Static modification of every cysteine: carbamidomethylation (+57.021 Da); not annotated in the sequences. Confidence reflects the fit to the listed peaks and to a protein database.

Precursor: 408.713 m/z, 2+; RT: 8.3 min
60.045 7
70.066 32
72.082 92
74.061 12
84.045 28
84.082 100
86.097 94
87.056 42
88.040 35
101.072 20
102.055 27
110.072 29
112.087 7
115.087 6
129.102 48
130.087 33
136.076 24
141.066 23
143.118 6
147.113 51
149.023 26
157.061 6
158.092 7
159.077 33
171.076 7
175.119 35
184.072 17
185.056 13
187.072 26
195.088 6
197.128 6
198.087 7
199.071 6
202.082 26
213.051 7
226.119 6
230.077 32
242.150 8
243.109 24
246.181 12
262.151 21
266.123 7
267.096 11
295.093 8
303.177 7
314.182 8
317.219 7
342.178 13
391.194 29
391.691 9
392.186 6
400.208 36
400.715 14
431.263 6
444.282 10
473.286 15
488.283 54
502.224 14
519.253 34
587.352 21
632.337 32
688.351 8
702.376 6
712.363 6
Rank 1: NDVGNAVK
ID confidence: near certain
Mods: none
Monoisotopic mass: 815.4137 Da
Explained intensity: 43%
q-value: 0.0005
Ions assigned: {"immonium V": 72.08, "immonium K-17": 84.08, "a1": 87.06, "immonium D": 88.04, "y1-18": 129.10, "y1-17": 130.09, "y1": 147.11, "a2": 202.08, "b2-17": 213.05, "b2": 230.08, "GNA internal": 243.11, "y2": 246.18, "y3": 317.22, "VGNA internal": 342.18, "y4": 431.26, "y5": 488.28, "y6": 587.35, "y7": 702.38}

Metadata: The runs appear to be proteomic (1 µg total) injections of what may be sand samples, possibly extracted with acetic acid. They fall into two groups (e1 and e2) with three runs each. Protein cleavage by trypsin. Note that fragmentation was by HCD.